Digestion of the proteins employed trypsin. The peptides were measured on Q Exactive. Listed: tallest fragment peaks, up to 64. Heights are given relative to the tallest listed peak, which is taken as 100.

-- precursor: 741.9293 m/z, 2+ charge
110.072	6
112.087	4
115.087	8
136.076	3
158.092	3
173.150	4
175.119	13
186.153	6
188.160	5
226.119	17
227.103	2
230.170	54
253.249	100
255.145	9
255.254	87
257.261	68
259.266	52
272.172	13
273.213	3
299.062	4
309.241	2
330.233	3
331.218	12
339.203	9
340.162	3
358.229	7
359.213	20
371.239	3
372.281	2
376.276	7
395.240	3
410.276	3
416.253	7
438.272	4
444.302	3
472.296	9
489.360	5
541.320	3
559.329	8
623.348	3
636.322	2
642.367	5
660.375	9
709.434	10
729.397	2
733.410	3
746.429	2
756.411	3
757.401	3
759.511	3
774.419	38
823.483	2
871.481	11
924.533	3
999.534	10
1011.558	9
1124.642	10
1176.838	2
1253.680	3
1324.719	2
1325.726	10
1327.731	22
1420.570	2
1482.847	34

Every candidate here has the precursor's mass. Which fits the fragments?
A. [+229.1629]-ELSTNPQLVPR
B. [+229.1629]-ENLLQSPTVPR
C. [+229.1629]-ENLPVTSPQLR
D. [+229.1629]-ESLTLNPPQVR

A. Matches among the b and y ions: 15 for A, 7 for B, 3 for C and 7 for D.

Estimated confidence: secure, 99%
Peak annotations: {"112.087": "imm R-NH3", "158.092": "y1-NH3", "175.119": "y1", "230.170": "whole tag", "255.145": "y2-NH3", "272.172": "y2", "331.218": "a1", "339.203": "int PQL", "340.162": "int NPQ", "359.213": "b1", "371.239": "y3", "438.272": "int PQLV", "444.302": "a2", "472.296": "b2", "541.320": "b3-H2O", "559.329": "b3", "642.367": "b4-H2O", "660.375": "b4", "709.434": "y6", "733.410": "prec-NH3^2", "746.429": "a5", "756.411": "b5-H2O", "757.401": "b5-NH3", "774.419": "b5", "823.483": "y7", "871.481": "b6", "924.533": "y8", "999.534": "b7", "1011.558": "y9", "1124.642": "y10", "1482.847": "prec"}